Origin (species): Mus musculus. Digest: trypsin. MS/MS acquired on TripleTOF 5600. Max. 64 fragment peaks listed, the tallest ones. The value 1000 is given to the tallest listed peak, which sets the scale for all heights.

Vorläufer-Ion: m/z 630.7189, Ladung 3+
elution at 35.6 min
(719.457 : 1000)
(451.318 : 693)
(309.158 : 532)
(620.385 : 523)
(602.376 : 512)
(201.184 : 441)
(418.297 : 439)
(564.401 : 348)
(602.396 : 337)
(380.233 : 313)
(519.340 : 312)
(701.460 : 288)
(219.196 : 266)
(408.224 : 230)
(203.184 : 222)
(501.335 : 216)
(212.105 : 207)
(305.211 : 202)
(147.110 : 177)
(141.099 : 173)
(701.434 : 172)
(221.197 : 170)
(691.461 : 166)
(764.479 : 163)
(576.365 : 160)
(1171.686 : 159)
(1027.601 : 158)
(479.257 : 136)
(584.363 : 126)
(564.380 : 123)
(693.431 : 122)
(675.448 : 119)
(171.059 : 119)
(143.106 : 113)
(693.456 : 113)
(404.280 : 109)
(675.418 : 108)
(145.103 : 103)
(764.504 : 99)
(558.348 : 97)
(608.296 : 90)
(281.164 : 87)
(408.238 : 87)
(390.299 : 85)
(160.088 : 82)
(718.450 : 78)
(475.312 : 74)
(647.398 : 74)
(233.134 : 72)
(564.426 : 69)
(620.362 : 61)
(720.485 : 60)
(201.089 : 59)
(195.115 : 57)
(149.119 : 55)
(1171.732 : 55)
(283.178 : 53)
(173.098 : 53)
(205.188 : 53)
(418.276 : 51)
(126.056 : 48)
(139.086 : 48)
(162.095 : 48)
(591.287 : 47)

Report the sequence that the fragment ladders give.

With m/z 630.7189 and charge 3+, the precursor has a neutral mass of 1889.135 Da.

y series | from C-terminus | start H2O + H+ (19.018):
y1 451.318: +432.300 = K(+304.21)
y2 564.401: +113.083 = L/I
y3 693.456: +129.055 = E
y4 764.479: +71.023 = A
y ion 1171.686: +407.207 = an unassigned stretch
From the end of the y ladder to the whole peptide (MH+): 718.46 = an unassigned stretch

Here is the b series, read from the N-terminus and starting from a proton (1.007):
b1 418.297: +417.290 = L/I with the terminal +304.21
b2 519.340: +101.043 = T
b3 620.385: +101.045 = T
b4 719.457: +99.072 = V
b ion 1027.601: +308.144 = an unassigned stretch

Given the precursor mass, the b ion at 1027.601 and the y ion at 764.479 break bonds that are 99.07 apart: V

From these steps alone: [+304.2054]-LTTV[308.144]VAELK[+304.2054]. Mass does not tell L from I, so L stands for either.

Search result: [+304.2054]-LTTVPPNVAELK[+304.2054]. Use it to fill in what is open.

- PPN: calculated 308.148, observed 308.144
Its calculated mass is 1889.145 Da, and the precursor gives 1889.135.

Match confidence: 0.99
Labelled peaks:
305.211: cleaved tag
390.299: a1
408.224: int VPPN
418.297: b1
451.318: y1
479.257: int PPNVA
501.335: b2-H2O
519.340: b2
564.401: y2
602.376: b3-H2O
620.385: b3
691.461: a4
693.456: y3
701.460: b4-H2O
719.457: b4
764.479: y4
1027.601: b7
1171.686: y8